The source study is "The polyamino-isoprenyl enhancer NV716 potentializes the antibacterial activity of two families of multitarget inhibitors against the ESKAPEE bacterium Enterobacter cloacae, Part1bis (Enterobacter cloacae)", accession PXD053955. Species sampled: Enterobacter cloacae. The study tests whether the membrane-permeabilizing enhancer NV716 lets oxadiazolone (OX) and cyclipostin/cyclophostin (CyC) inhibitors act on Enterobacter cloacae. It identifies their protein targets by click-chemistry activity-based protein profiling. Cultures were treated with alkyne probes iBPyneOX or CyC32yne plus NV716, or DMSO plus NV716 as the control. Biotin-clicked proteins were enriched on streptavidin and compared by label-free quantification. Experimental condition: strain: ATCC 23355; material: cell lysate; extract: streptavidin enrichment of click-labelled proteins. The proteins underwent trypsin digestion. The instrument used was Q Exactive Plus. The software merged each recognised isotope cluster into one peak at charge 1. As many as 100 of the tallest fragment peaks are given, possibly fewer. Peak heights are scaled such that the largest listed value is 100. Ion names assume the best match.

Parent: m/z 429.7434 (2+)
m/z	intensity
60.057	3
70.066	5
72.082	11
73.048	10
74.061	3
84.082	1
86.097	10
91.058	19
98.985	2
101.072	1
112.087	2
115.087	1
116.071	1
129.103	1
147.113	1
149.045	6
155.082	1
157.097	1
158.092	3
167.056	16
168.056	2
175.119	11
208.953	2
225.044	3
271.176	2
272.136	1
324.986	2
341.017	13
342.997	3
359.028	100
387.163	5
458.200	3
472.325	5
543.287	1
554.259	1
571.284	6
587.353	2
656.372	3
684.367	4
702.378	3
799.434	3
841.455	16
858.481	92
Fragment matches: 175.12: y(1) +R | 472.33: y(4) +ALL | 587.35: y(5) +D | 702.38: y(6) +D | 272.14: b(2) +RD | 387.16: b(3) +D | 458.20: b(4) +A | 571.28: b(5) +L | 684.37: b(6) +L | 158.09: y(1)-NH3 | 271.18: y(2)-NH3 | 554.26: b(5)-NH3 | 543.29: a(5) | 656.37: a(6) | 858.48: prec | 86.10: imm(L/I) | 112.09: imm(R-NH3)
Leading candidate: RDDALLR
How sure: strong, 85%
Alternatives: none close
Calculated monoisotopic mass: 857.4719 Da
Precursor mass error: +0.4 ppm
Explained intensity: 40%
Cleavages seen: 6 of 6
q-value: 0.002